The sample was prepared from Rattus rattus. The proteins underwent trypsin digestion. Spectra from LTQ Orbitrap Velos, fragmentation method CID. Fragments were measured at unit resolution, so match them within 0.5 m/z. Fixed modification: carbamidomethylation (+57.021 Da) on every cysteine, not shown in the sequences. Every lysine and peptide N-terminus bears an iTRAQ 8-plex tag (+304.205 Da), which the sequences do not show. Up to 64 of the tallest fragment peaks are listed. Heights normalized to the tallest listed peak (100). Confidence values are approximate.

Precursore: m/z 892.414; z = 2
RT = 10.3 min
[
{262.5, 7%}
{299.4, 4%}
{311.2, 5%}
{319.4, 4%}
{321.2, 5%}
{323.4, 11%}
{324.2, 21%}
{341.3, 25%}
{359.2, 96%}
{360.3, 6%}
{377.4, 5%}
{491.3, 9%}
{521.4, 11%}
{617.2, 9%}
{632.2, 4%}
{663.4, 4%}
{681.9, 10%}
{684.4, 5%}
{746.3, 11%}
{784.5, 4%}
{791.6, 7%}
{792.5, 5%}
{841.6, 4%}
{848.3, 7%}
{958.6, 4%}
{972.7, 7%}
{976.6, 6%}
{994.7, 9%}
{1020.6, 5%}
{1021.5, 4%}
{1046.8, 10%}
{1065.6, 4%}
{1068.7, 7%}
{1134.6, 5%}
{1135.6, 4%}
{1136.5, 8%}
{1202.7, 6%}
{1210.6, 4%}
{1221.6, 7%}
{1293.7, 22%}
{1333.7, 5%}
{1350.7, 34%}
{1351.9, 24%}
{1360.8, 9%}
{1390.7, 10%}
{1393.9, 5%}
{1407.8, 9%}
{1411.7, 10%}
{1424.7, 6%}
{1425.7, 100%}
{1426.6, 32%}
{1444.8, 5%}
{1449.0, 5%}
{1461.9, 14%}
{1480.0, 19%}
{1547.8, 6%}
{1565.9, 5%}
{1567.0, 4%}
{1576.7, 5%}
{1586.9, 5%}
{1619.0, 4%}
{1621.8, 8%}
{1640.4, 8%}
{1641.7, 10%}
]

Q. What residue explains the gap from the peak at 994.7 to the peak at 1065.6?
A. A difference of 70.9 is observed; it matches alanine (A), residue mass 71.0.

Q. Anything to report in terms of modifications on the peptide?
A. Negative.

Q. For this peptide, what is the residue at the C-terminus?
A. The residue is arginine (R).

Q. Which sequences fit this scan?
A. EGGSETEASSADPSR
Conf.: confident, 99%

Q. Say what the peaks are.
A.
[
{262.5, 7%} ?
{299.4, 4%} ?
{311.2, 5%} ?
{319.4, 4%} ?
{321.2, 5%} ?
{323.4, 11%} ?
{324.2, 21%} ?
{341.3, 25%} y3-H2O
{359.2, 96%} y3
{360.3, 6%} ?
{377.4, 5%} ?
{491.3, 9%} b2
{521.4, 11%} ?
{617.2, 9%} b4-H2O
{632.2, 4%} y6
{663.4, 4%} ?
{681.9, 10%} ?
{684.4, 5%} ?
{746.3, 11%} b5-H2O
{784.5, 4%} ?
{791.6, 7%} ?
{792.5, 5%} ?
{841.6, 4%} ?
{848.3, 7%} ?
{958.6, 4%} ?
{972.7, 7%} ?
{976.6, 6%} b7-H2O
{994.7, 9%} b7
{1020.6, 5%} y10
{1021.5, 4%} ?
{1046.8, 10%} ?
{1065.6, 4%} b8
{1068.7, 7%} ?
{1134.6, 5%} b9-H2O
{1135.6, 4%} b9-H2O M+1
{1136.5, 8%} ?
{1202.7, 6%} ?
{1210.6, 4%} ?
{1221.6, 7%} b10-H2O
{1293.7, 22%} y13
{1333.7, 5%} y14-NH3
{1350.7, 34%} y14
{1351.9, 24%} y14 M+1
{1360.8, 9%} ?
{1390.7, 10%} ?
{1393.9, 5%} ?
{1407.8, 9%} b12-H2O
{1411.7, 10%} ?
{1424.7, 6%} ?
{1425.7, 100%} b12
{1426.6, 32%} b12 M+1
{1444.8, 5%} ?
{1449.0, 5%} ?
{1461.9, 14%} ?
{1480.0, 19%} ?
{1547.8, 6%} ?
{1565.9, 5%} ?
{1567.0, 4%} ?
{1576.7, 5%} ?
{1586.9, 5%} ?
{1619.0, 4%} ?
{1621.8, 8%} ?
{1640.4, 8%} ?
{1641.7, 10%} ?
]

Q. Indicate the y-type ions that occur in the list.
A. y3, y6, y10, y13 and y14.